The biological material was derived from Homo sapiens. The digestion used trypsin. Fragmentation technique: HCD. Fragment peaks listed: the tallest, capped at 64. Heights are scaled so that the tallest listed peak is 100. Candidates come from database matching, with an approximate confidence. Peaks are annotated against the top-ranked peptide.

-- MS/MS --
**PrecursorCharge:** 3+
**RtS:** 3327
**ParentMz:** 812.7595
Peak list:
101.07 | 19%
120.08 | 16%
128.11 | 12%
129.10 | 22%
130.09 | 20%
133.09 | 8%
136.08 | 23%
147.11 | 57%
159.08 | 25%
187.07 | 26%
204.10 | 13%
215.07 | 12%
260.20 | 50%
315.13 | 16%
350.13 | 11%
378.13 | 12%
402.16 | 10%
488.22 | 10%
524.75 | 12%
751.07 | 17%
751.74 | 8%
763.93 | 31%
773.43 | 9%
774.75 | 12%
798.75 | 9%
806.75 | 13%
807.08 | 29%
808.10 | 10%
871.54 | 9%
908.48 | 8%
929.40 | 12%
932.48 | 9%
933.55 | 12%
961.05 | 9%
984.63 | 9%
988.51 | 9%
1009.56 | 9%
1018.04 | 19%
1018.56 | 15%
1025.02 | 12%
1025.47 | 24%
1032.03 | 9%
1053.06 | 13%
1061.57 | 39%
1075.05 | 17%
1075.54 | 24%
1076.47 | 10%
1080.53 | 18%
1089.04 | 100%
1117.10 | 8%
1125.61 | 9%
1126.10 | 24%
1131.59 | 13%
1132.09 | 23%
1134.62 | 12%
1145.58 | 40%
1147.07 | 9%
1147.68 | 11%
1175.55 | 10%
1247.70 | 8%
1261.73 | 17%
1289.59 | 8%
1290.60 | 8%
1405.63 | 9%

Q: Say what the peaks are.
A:
imm Q	101.07
imm F	120.08
y1-18	129.10
y1-17	130.09
imm Y	136.08
y1	147.11
a2	159.08
b2	187.07
y2	260.20
b3	315.13
b4	402.16
prec-18(3+)	806.75
prec-17(3+)	807.08
y7	871.54
b9	929.40
y16(2+)	961.05
y8	984.63
y17-17(2+)	1009.56
y17(2+)	1018.04
y18-17(2+)	1053.06
y18(2+)	1061.57
b10	1076.47
b19-17(2+)	1080.53
b19(2+)	1089.04
y19-17(2+)	1117.10
y19(2+)	1125.61
b20(2+)	1145.58
y9	1147.68
b11	1175.55
y10	1261.73
b12	1289.59

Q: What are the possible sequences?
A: DAQSNAARDFVNYLVRINEIK
ID confidence: confident
Alternatives: -